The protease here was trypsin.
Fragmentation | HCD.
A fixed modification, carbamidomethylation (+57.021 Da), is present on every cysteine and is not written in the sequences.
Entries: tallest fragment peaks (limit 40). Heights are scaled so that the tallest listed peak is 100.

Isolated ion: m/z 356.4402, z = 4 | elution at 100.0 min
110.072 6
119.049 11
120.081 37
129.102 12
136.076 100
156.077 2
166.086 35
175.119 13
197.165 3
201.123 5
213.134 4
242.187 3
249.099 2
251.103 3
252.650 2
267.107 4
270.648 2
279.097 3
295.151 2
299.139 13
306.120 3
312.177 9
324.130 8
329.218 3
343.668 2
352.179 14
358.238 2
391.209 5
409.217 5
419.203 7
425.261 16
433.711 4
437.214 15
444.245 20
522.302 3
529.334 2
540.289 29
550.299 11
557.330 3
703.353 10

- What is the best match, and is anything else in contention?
  - KLSDLYYDIHR (99%)

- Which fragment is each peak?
  175.119 y1; 312.177 y2; 425.261 y3; 213.134 y3^2; 540.289 y4; 270.648 y4^2; 703.353 y5; 352.179 y5^2; 433.711 y6^2; 242.187 b2; 329.218 b3; 444.245 b4; 557.330 b5; 295.151 y2-NH3; 343.668 y5-NH3^2; 529.334 a5; 201.123 int(LS); 251.103 int(YD-CO); 279.097 int(YD); 110.072 Imm-H; 136.076 Imm-Y

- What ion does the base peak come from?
  The identity of the m/z 136.076 peak is Imm-Y: the immonium ion of tyrosine.